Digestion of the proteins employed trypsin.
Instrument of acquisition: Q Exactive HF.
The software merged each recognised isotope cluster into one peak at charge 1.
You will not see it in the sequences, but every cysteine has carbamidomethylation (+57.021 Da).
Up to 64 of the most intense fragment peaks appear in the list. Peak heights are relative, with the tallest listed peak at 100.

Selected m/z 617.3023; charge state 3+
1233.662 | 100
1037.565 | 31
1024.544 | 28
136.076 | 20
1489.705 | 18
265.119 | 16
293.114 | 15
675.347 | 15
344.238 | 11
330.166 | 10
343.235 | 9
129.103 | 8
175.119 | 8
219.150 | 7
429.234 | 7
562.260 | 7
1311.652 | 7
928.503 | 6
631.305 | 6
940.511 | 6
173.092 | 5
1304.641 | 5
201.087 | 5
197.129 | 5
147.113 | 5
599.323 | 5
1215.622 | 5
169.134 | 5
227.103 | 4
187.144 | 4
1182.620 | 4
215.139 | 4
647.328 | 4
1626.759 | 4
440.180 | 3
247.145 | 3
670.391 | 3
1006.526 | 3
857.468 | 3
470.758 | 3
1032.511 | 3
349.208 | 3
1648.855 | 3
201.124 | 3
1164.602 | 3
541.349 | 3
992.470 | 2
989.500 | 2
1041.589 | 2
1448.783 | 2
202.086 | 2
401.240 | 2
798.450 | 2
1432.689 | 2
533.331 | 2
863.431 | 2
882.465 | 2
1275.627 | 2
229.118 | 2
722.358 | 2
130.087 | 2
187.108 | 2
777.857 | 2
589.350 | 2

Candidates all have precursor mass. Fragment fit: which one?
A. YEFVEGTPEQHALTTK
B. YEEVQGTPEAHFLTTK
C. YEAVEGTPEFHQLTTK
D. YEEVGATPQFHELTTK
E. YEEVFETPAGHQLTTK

The answer is YEFVEGTPEQHALTTK, option A.

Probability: 99%
Labelled peaks:
y1	147.113
y3	349.208
y5	533.331
y6	670.391
y7	798.450
y9	1024.544
y11	1182.620
y12	1311.652
b2	293.114
b3	440.180
y1-H2O	129.103
y1-NH3	130.087
y9-H2O	1006.526
y11-H2O	1164.602
y12-H2O++	647.328
a2	265.119
immonium Y	136.076